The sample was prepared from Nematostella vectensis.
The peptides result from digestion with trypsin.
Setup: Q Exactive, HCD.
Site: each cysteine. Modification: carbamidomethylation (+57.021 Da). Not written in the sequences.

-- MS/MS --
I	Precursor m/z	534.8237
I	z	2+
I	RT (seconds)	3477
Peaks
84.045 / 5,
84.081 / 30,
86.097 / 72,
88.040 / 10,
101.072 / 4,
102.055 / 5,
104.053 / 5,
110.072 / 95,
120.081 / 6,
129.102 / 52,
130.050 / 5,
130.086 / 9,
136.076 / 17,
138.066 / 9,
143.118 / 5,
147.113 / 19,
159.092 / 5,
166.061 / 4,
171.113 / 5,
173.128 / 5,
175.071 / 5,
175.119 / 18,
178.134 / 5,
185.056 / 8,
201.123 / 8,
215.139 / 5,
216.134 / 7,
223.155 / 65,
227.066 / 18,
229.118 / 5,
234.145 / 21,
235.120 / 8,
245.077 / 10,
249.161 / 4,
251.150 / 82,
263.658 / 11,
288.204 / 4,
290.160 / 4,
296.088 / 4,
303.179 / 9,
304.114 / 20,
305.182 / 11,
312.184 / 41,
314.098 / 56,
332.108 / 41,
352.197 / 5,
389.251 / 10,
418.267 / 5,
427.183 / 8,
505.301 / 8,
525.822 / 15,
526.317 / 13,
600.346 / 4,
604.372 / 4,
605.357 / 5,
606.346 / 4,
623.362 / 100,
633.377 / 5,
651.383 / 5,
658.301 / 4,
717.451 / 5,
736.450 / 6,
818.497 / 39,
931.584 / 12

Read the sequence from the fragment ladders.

The uncharged mass of the precursor at m/z 534.8237 (2+) is 1067.633 Da.

y ions: C-terminus first, starting mass water plus a proton (19.018):
y1 147.113: +128.095 = K
y2 234.145: +87.032 = S
y3 305.182: +71.037 = A
y4 418.267: +113.085 = L/I
y5 505.301: +87.034 = S
y6 604.372: +99.071 = V
y7 717.451: +113.079 = L/I
y8 818.497: +101.046 = T
y9 931.584: +113.087 = L/I
Delta mass, final y ion to intact peptide (MH+): 137.06 = H

The b ladder begins at 1.007 (a proton) and is read from the N-terminus:
b2 251.150: +250.143 = maybe H + L/I; order not shown
b3 352.197: +101.047 = T
b? 651.383: +299.186 = a stretch that the mass alone does not identify

Result: HLTIVSLASK, 1067.634 Da (calculated). Note that the steps do not separate L from I.

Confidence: 0.99
Fragment ions: 147.113 [y1], 234.145 [y2], 305.182 [y3], 418.267 [y4], 505.301 [y5], 604.372 [y6], 717.451 [y7], 818.497 [y8], 931.584 [y9], 251.150 [b2], 352.197 [b3], 651.383 [b6], 129.102 [y1-H2O], 130.086 [y1-NH3], 216.134 [y2-H2O], 633.377 [b6-H2O], 223.155 [a2], 525.822 [precursor-H2O++], 526.317 [precursor-NH3++], 173.128 [int(SL-CO)], 201.123 [int(SL)], 215.139 [int(LT)], 84.081 [imm(K-NH3)], 86.097 [imm(L/I)], 110.072 [imm(H)]